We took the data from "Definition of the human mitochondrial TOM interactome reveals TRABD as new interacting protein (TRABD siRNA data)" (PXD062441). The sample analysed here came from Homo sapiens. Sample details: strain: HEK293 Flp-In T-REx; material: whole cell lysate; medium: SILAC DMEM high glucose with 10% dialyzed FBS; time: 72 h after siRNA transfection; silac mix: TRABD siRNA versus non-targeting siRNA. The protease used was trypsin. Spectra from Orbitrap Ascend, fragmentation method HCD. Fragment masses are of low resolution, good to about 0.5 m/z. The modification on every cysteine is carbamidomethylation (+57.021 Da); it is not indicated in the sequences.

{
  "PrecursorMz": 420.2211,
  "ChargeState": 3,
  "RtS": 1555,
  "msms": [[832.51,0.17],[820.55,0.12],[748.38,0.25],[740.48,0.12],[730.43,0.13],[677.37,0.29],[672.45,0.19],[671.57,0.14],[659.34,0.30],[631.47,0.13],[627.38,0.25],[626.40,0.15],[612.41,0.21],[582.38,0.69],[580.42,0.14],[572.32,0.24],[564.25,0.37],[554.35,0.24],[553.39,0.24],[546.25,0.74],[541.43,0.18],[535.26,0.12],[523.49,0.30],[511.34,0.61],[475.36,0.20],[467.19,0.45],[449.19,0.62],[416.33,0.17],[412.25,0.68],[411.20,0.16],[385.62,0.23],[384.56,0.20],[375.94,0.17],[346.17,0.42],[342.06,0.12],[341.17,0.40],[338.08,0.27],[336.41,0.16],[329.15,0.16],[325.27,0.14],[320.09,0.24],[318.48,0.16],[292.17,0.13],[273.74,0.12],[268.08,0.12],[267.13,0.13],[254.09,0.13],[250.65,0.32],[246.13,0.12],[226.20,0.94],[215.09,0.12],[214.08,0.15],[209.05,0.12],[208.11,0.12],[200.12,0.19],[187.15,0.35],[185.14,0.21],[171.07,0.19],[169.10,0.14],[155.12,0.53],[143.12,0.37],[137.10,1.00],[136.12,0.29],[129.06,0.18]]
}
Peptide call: EAHEPLAVADAK(+8) (secure, 99%)
Elemental formula: C48[13C]6H87N13[15N]2O19 | Precursor error: -2.4 ppm | Explained intensity: 48% | Cleavages seen: 9 of 11 | Source protein: Nucleolar protein 58 (NOP58, Q9Y2X3)
Peak assignments: 137.10 = y1-18 | 155.12 = y1 | 226.20 = y2 | 292.17 = y6^2 | 338.08 = b3 | 341.17 = y3 | 412.25 = y4 | 449.19 = b4-18 | 467.19 = b4 | 511.34 = y5 | 546.25 = b5-18 | 564.25 = b5 | 582.38 = y6 | 659.34 = b6-18 | 677.37 = b6 | 748.38 = b7